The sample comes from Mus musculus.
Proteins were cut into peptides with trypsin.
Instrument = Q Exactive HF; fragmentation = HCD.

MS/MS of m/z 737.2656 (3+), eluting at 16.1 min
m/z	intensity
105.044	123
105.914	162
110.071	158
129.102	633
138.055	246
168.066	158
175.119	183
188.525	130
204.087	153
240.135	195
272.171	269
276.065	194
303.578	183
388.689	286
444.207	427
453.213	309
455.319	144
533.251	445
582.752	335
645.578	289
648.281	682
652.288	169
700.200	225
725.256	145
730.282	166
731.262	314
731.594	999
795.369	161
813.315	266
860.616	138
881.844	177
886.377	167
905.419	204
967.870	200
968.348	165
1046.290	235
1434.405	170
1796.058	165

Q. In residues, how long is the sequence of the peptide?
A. The peptide is 19 residues long.

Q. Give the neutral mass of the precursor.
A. (m/z − 1.00728) × 3 = 2208.775 Da.

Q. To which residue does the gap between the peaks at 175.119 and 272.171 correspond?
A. For a gap of 97.052, the match is proline (P), with residue mass 97.053.

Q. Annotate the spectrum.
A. 175.119 [y1] | 272.171 [y2] | 533.251 [y4] | 648.281 [y5] | 388.689 [y6^2] | 905.419 [y7] | 453.213 [y7^2] | 582.752 [y10^2] | 813.315 [y14^2] | 881.844 [y15^2] | 967.870 [y17^2] | 645.578 [y17^3] | 276.065 [b2] | 700.200 [b6] | 1046.290 [b9] | 1434.405 [b13] | 444.207 [y7-H2O^2] | 731.262 [prec-H2O^3] | 731.594 [prec-NH3^3] | 110.071 [imm H]

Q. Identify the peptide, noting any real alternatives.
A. C[+57.0215]DGDHDC[+57.0215]ADGSDEKDC[+57.0215]TPR
Probability: 0.99